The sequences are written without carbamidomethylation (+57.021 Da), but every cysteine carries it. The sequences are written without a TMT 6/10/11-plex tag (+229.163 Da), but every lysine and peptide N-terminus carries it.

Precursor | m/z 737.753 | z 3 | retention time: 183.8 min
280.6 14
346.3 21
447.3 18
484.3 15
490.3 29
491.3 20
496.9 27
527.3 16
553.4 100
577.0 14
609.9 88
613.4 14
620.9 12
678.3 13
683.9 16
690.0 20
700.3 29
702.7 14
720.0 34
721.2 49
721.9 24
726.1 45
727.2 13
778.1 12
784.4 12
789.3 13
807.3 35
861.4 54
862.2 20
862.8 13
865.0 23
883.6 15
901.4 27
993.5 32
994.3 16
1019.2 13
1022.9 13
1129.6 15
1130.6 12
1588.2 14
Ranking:
1. AILPVLGVLLWDDSPAM[Oxidation]R: very high, 99%
Modified residues: oxidation on M17 | Calculated mass: 2210.2336 Da | Explained intensity: 44% | Protein match: Transcription factor IIIC-gamma subunit (PAPYR_5719, A0ABQ8ULD2) | Position in protein: 611-628 | Measured neutral mass: 2210.237 Da
Peak labels: b7^2 (447.3), y4 (490.3), b3 (527.3), b9^2 (553.4), y5 (577.0), b10^2 (609.9), y7-H2O (789.3), y7 (807.3), b14^2 (861.4), y8 (993.5), y8 13C (994.3), b17^2 (1019.2)

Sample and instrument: Organism of origin: Paratrimastix pyriformis. The sample was digested using trypsin. MS2 spectra: CID, acquired on Orbitrap Fusion. The fragment scans are low resolution (about ±0.5 m/z).